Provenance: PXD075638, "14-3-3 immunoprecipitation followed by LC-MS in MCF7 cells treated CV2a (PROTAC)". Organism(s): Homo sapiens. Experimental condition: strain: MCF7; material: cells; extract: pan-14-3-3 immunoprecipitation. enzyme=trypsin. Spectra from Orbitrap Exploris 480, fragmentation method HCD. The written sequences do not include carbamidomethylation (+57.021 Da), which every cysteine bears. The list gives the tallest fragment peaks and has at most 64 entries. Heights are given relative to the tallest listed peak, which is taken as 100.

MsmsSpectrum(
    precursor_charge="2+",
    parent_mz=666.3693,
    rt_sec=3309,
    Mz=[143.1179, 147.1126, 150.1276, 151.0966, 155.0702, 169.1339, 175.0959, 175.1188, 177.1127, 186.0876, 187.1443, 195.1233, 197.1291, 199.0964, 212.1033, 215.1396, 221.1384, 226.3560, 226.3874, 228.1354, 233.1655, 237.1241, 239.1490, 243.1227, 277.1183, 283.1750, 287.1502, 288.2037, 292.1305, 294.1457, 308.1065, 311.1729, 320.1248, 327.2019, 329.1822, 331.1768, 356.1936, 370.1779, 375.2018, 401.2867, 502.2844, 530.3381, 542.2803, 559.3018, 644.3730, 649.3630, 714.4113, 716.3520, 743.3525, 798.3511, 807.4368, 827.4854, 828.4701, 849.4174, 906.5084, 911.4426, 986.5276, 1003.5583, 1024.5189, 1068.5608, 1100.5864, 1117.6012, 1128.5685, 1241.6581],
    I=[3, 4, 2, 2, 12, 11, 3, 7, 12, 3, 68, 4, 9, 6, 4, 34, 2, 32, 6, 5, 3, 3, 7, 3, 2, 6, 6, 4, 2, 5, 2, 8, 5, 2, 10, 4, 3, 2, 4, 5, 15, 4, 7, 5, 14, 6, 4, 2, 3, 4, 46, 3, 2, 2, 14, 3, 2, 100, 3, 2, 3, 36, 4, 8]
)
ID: TLNPVYNEILR (very high, 99%)
Chemical formula: C60H98N16O18
Theoretical neutral mass: 1330.7245 Da
Precursor error: -0.3 ppm
Explained intensity: 64%
Cleavages seen: 8 of 10
Protein match: Synaptotagmin-like protein 2 (SYTL2, Q9HCH5)
Residues: 691-701
Organism: Homo sapiens
Precursor neutral mass: 1330.724 Da
Residues the ladder does not order: T1-L2, N7-E8
Explained peaks: 175.1188 is y(1)+, 187.1443 is a(2)+, 197.1291 is b(2)-H2O+, 212.1033 is internal-NP, 215.1396 is b(2)+, 228.1354 is internal-LN, 288.2037 is y(2)+, 311.1729 is b(3)-H2O+, 329.1822 is b(3)+, 401.2867 is y(3)+, 502.2844 is y(8)++, 559.3018 is y(9)++, 644.3730 is y(5)+, 807.4368 is y(6)+, 906.5084 is y(7)+, 986.5276 is y(8)-NH3+, 1003.5583 is y(8)+, 1100.5864 is y(9)-NH3+, 1117.6012 is y(9)+